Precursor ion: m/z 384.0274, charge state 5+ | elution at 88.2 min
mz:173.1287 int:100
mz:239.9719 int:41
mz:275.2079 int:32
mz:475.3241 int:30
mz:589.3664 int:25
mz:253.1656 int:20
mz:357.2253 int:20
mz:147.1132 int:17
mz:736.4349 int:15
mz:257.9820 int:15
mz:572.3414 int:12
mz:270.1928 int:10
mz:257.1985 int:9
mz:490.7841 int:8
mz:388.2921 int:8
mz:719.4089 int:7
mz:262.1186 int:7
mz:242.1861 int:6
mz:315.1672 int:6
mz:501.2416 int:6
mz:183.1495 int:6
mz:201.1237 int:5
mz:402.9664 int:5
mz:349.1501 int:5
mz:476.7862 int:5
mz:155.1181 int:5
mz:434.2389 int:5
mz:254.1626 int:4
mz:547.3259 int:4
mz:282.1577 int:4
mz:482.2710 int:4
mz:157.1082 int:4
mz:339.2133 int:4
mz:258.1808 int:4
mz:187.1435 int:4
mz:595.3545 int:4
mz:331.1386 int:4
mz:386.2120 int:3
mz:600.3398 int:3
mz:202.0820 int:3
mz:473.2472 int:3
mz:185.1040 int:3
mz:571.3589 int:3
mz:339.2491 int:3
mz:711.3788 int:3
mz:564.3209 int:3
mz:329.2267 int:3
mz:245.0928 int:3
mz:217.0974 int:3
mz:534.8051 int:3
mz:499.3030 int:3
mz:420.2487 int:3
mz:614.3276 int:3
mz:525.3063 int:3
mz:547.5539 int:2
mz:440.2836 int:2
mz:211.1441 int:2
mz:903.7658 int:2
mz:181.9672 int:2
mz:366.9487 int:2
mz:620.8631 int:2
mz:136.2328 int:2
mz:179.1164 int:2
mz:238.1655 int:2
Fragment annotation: {"147.11": "y1+", "173.13": "a2+", "179.12": "b3++", "183.15": "int(PL-CO)", "201.12": "b2+", "202.08": "int(NS)", "211.14": "int(PL)", "238.17": "y4++", "242.19": "int(IK)", "254.16": "int(RP)", "257.20": "y2-H2O+", "258.18": "y2-NH3+", "262.12": "int(FN)", "270.19": "int(LR)", "275.21": "y2+", "315.17": "int(NSI)", "329.23": "a3+", "331.14": "int(FNS-H2O)", "339.21": "b3-H2O+", "349.15": "int(FNS)", "357.23": "b3+", "386.21": "int(RQT)", "388.29": "y3+", "475.32": "y4+", "482.27": "int(RPLD)", "499.30": "int(RQTI)", "501.24": "int(DRQT)", "571.36": "y5-H2O+", "572.34": "y5-NH3+", "589.37": "y5+", "711.38": "int(PLDRQT)", "719.41": "y6-NH3+", "736.43": "y6+"}
Likeliest peptide: SLRPLDRQTIFNSIKK - 0.99
Modifications: none; Molecular formula: C85H146N26O24; Error: +0.1 ppm; Intensity explained: 68%; Cleavages seen: 8 of 15; Protein: Pyruvate dehydrogenase E1 component subunit beta (LtaPh_2518000, A0A640KP99); Residues: 262-277; Protein's organism: Leishmania tarentolae; Order not shown by the fragments: S1-L2, P4-I10

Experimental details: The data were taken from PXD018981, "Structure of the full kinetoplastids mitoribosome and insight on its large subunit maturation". The study's record names Leishmania tarentolae and Trypanosoma cruzi cruzi. Protease used: trypsin. Data acquired on Q Exactive.